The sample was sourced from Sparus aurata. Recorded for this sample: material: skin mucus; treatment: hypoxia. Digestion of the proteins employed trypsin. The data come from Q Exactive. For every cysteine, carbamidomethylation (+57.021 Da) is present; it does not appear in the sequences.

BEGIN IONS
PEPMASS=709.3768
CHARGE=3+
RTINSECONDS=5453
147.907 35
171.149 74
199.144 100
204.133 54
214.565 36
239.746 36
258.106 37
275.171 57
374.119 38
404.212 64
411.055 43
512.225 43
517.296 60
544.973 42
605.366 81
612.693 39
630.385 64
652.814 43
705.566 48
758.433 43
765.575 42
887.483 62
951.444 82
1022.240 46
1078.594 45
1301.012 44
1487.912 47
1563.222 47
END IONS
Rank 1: VVAPTISSPVCQEQLIEAGK, high
Elemental formula: C92H156N24O31S
Cleavages seen: 8 of 19
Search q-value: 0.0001
Protein: Talin 1 (TLN1, A0A671YKR0)
Residues: 729-748
Organism: Sparus aurata
Measured neutral mass: 2125.109 Da
Residues whose order the peaks leave open: A3-Q12, G19-K20
Fragment annotation:
204.133,y2
275.171,y3
404.212,y4
517.296,y5
630.385,y6
758.433,y7
887.483,y8
199.144,b2
171.149,a2
258.106,internal-EAG